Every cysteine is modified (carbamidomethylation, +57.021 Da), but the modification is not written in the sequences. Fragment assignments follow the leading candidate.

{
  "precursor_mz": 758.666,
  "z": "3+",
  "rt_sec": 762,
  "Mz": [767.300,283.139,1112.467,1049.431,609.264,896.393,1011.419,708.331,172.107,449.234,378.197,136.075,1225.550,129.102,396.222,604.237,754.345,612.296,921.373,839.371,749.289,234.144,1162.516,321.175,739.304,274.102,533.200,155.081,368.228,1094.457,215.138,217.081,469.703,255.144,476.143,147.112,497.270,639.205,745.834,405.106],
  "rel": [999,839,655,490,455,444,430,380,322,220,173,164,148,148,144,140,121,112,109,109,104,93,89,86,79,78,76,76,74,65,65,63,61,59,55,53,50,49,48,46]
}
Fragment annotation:
- b6, 767.300
- internal PGQ, 283.139
- y11, 1112.467
- b9, 1049.431
- y6, 609.264
- y9, 896.393
- y10, 1011.419
- y7, 708.331
- y5, 449.234
- y4, 378.197
- Imm-Y, 136.075
- y12, 1225.550
- y1-H2O, 129.102
- internal PGQI, 396.222
- b5, 604.237
- y15++, 754.345
- internal PGQITD, 612.296
- b8, 921.373
- y8, 839.371
- b6-H2O, 749.289
- y2, 234.144
- b10, 1162.516
- y3, 321.175
- a6, 739.304
- internal TDG, 274.102
- b4, 533.200
- internal PG, 155.081
- y11-H2O, 1094.457
- internal IT, 215.138
- internal TD, 217.081
- internal CEDA, 476.143
- y1, 147.112
- internal PGQIT, 497.270
- y15-NH3++, 745.834
- internal CED, 405.106
Candidate peptides:
1. KCEDAYPGQITDGMVCAGSSK, probability 99%
Protein's organism: Homo sapiens

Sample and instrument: Sample: Homo sapiens. Peptides were produced with trypsin as the protease. For these spectra the fragmentation method was HCD.